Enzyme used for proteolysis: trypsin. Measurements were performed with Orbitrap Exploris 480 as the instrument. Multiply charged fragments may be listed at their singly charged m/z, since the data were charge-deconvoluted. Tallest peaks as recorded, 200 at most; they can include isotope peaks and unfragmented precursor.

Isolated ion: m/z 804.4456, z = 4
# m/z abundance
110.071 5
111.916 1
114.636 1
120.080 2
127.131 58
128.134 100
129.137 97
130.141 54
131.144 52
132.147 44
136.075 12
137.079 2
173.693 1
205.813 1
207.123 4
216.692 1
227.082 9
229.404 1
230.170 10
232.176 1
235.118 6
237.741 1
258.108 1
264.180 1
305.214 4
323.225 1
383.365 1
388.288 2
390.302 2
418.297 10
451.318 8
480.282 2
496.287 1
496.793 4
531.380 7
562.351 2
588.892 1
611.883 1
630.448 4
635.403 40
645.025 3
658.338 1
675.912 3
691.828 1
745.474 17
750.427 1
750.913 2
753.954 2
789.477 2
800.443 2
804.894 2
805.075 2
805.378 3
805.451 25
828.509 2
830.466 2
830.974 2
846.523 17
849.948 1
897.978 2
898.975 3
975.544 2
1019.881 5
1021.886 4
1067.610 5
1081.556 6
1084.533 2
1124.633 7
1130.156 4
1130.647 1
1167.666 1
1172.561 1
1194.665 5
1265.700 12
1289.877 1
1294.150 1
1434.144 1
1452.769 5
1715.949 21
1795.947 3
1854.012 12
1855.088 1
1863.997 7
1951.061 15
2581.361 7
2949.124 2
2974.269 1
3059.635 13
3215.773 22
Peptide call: [+304.2071]-IIVDTYGGAAPHGGGAFSGK[+304.2071]DPSK[+304.2071]
Estimated confidence: probable
Chemical formula: C126[13C]21H231N31[15N]6O42
Theoretical neutral mass: 3213.7604 Da
Mass error: -2.2 ppm
Intensity explained: 72%
Cleavages seen: 11 of 23
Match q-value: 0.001
Peak identities:
m/z 110.071: immonium H
m/z 120.080: immonium F
m/z 127.131: tag reporter
m/z 128.134: tag reporter
m/z 129.137: tag reporter
m/z 130.141: tag reporter
m/z 131.144: tag reporter
m/z 132.147: tag reporter
m/z 136.075: immonium Y
m/z 137.079: immonium Y iso1
m/z 207.123: internal PH-CO
m/z 235.118: internal PH
m/z 305.214: whole tag
m/z 390.302: a1
m/z 418.297: b1
m/z 451.318: y1
m/z 531.380: b2
m/z 630.448: b3
m/z 635.403: y3
m/z 745.474: b4
m/z 750.427: y4
m/z 828.509: b5-H2O
m/z 846.523: b5
m/z 975.544: y14(2+)
m/z 1194.665: b9
m/z 1265.700: b10
m/z 1715.949: y12